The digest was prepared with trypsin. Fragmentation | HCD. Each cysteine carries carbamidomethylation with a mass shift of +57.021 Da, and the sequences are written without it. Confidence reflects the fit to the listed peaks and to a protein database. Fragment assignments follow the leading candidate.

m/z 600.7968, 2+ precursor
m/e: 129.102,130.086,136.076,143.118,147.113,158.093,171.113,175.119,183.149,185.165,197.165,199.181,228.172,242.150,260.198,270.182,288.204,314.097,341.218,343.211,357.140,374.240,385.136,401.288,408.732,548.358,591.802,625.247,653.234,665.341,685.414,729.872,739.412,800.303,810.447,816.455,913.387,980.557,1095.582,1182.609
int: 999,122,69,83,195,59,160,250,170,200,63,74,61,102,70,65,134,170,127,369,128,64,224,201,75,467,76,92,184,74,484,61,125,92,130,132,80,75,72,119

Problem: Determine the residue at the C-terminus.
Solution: R, that is, arginine.

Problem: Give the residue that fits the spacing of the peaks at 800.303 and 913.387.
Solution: The distance between the peaks is 113.084, which fits the residue mass of leucine or isoleucine (L/I), 113.084.

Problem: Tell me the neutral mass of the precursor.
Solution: 1199.579 Da, i.e. (m/z − 1.00728) × 2.

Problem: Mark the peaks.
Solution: 158.09 = y(1)-NH3; 175.12 = y(1); 288.20 = y(2); 314.10 = b(3); 343.21 = y(5)^2; 357.14 = a(4); 385.14 = b(4); 401.29 = y(3); 408.73 = y(6)^2; 548.36 = y(4); 653.23 = b(6); 685.41 = y(5); 800.30 = b(7); 816.46 = y(6); 913.39 = b(8)

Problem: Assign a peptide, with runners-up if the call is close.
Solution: (pyro)-QSDAMHFLLR - near certain, 99%

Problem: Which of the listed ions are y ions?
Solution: y1, y2, y3, y4, y5 and y6.